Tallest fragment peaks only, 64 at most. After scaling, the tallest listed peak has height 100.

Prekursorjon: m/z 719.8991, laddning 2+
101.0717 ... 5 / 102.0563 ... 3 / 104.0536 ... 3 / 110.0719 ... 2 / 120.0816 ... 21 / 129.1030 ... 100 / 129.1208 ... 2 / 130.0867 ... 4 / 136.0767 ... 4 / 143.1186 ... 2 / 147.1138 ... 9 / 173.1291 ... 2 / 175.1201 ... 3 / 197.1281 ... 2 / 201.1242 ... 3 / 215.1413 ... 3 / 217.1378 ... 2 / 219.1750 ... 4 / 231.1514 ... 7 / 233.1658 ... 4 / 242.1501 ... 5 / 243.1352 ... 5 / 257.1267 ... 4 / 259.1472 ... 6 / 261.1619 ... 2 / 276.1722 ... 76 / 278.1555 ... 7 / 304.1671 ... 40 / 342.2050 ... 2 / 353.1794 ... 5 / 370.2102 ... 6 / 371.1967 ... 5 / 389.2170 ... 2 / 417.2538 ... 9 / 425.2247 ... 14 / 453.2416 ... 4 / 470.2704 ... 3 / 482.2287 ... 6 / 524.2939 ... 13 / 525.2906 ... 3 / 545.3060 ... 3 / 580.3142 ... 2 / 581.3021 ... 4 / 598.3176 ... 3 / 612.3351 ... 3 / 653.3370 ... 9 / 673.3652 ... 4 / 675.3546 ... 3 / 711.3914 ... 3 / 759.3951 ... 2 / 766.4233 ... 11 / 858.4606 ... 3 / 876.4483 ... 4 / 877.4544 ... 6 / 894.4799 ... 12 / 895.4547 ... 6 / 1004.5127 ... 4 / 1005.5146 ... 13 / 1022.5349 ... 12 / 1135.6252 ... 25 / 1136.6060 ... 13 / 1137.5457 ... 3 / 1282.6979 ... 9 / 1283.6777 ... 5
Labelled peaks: 147.1138 [y1 +K] | 278.1555 [y2 +M] | 425.2247 [y3 +F] | 524.2939 [y4 +V] | 653.3370 [y5 +E] | 766.4233 [y6 +L] | 894.4799 [y7 +Q] | 1022.5349 [y8 +Q] | 1135.6252 [y9 +L] | 1282.6979 [y10 +F] | 304.1671 [b2 +[Carbamidomethyl]-VF] | 417.2538 [b3 +L] | 545.3060 [b4 +Q] | 673.3652 [b5 +Q] | 130.0867 [y1-NH3] | 877.4544 [y7-NH3] | 1005.5146 [y8-NH3] | 129.1030 [a1] | 276.1722 [a2] | 711.3914 [p-NH3++] | 215.1413 [internal-LE-CO] | 233.1658 [internal-FL-CO] | 242.1501 [internal-LQ] | 243.1352 [internal-LE] | 257.1267 [internal-QQ] | 261.1619 [internal-FL] | 342.2050 [internal-LEV] | 370.2102 [internal-LQQ] | 371.1967 [internal-QLE] | 101.0717 [imm Q] | 102.0563 [imm E] | 104.0536 [imm M] | 120.0816 [imm F]
Shortlist:
1. [Carbamidomethyl]-VFLQQLEVFMK (0.85)
2. something else (0.15)
Formula: C68H107N15O17S | Monoisotopic mass: 1437.7690 Da | Mass error: +10.2 ppm | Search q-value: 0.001 | Species: Homo sapiens

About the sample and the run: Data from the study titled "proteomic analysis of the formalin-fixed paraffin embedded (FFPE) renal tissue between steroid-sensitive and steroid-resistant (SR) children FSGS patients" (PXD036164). This one is from Homo sapiens. Recorded for this sample: material: kidney biopsy, formalin-fixed paraffin-embedded; clinical group: focal segmental glomerulosclerosis (children). The digesting enzyme was trypsin. Mass spectrometer: Q Exactive HF. Fragmentation method: HCD.